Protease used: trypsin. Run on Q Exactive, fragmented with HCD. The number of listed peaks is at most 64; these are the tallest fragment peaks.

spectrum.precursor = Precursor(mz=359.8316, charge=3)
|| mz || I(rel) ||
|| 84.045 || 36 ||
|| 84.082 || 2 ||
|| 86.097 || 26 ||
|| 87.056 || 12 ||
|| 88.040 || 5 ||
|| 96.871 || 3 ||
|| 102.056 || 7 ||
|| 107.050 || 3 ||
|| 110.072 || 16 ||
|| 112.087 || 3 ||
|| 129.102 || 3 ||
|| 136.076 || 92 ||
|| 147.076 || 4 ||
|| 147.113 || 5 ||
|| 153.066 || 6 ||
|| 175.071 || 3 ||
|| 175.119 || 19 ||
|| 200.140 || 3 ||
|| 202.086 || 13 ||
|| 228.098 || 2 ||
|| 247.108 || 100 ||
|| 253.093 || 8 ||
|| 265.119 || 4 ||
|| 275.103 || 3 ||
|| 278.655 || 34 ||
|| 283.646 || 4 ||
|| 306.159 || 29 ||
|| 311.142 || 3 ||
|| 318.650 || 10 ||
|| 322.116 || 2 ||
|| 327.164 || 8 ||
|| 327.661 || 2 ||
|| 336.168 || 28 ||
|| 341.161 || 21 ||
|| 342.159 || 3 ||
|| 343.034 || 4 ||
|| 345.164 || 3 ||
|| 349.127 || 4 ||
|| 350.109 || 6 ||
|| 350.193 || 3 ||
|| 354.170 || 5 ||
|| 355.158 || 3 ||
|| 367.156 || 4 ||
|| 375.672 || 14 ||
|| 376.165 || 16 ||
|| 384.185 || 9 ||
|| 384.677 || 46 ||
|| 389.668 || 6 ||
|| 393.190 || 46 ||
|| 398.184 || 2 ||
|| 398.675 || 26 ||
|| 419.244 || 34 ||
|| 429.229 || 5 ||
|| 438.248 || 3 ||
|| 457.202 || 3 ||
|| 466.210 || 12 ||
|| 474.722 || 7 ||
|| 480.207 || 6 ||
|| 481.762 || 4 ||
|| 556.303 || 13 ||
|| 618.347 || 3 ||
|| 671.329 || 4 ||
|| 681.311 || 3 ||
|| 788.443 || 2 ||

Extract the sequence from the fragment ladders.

In neutral form, the 3+ precursor at m/z 359.8316 has a mass of 1076.473 Da.

y series, read from the C-terminus, starting from water plus a proton (19.018):
y1 175.119: +156.101 = R
y2 306.159: +131.040 = M
y3 419.244: +113.085 = L/I
y4 556.303: +137.059 = H
y5 671.329: +115.026 = D
Beyond the last y ion, up to the whole peptide (MH+): 406.15 = unidentified residues

Together the steps give [406.15]DHLMR, with each open stretch written as its mass. L stands for leucine or isoleucine, which have the same mass.

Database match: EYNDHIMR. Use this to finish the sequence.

EYN weighs 406.149, for the gap of 406.15.
Its calculated mass is 1076.471 Da, and the precursor gives 1076.473.

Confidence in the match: 99%
Peak assignments:
136.076 immonium Y
384.677 y6-NH3++
393.190 y6++
84.045 immonium E-H2O
278.655 y4++
419.244 y3
306.159 y2
336.168 y5++
86.097 immonium L/I
175.119 y1
110.072 immonium H
556.303 y4
87.056 immonium N
466.210 y7-NH3++
384.185 y6-H2O++
253.093 internal-DH
327.164 y5-H2O++
474.722 y7++
102.056 a1
88.040 immonium D
671.329 y5
265.119 a2
275.103 b2-H2O
112.087 immonium R-NH3